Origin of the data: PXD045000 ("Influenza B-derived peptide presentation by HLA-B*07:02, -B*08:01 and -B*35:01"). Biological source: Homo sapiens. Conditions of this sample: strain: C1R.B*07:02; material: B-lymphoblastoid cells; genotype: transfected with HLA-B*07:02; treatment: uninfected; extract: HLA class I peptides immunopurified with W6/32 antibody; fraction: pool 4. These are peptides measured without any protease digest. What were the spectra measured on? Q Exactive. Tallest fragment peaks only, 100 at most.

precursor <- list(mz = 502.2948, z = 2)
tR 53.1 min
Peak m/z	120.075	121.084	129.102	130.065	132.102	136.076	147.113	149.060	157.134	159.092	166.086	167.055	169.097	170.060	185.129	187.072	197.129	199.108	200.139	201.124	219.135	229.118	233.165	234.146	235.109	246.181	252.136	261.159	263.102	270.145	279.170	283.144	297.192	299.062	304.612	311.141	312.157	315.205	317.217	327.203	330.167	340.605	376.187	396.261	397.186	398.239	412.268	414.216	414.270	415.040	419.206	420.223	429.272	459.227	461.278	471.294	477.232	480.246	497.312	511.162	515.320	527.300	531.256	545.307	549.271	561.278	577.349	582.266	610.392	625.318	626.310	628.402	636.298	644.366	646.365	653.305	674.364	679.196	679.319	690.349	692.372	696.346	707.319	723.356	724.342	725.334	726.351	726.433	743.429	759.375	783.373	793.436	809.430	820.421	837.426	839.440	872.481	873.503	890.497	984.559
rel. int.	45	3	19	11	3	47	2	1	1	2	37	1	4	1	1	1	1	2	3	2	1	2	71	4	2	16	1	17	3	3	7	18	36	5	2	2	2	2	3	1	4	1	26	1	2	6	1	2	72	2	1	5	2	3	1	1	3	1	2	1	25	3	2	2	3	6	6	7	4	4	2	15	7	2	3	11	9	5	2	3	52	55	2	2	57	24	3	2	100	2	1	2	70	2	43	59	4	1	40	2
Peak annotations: 233.17 a2, 246.18 y2, 252.14 internal-TPA-H2O, 261.16 b2, 270.15 internal-TPA, 297.19 internal-PAK, 312.16 internal-DLT-H2O, 317.22 y3, 330.17 internal-DLT, 376.19 b3, 396.26 y4-H2O, 398.24 internal-TPAK, 414.27 y4, 477.23 internal-FDLT, 497.31 y5-H2O, 515.32 y5, 610.39 y6-H2O, 628.40 y6, 743.43 y7, 872.48 y8-H2O, 890.50 y8
What it could be:
* LFDLTPAKV: 99%
Modifications: none; Chemical formula: C48H78N10O13; Calculated mass: 1002.5750 Da; Mass error: +0.1 ppm; Cleavages seen: 7 of 8; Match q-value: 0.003; Order not shown by the fragments: K8-V9